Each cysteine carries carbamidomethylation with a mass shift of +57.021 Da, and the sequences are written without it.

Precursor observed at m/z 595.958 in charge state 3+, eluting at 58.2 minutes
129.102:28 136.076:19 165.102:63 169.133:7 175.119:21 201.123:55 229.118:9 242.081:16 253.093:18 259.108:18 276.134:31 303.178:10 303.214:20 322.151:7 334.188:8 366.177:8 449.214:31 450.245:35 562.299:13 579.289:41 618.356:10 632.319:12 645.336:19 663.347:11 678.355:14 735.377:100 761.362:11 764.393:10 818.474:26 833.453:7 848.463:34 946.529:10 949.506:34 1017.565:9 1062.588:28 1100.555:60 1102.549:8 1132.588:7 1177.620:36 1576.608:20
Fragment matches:
136.076,Y immonium
175.119,y1
201.123,a2
229.118,b2
303.214,y2
618.356,y5
818.474,y7
946.529,y8
1017.565,y9
1132.588,y10
Proposed sequence: DIYDFDAQSIISDKR
Match confidence: 99%
Not ruled out: none in contention
PTMs: none
Chemical formula: C78H120N20O28
Monoisotopic mass: 1784.8581 Da
Cleavages seen: 8 of 14
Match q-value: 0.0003
Protein's organism: Schistosoma mansoni
Neutral mass: 1784.852 Da
Order not fixed by the main ion series: D1-I2, Y3-F5, S9-I10, I11-D13
Likely interfering peptide: FQPVHDLTIGVEFGAR/3 at m/z 595.98, with b2 276.134, y3 303.178, y4 450.245, y5 579.289, y6 678.355, y7 735.377, y8 848.463, y9 949.506, y10 1062.588, y11 1177.620

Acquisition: The sample material stems from Schistosoma mansoni. Sample details: material: esophageal fragment; time: adult, 45 days after mouse infection. Proteins were cut into peptides with trypsin.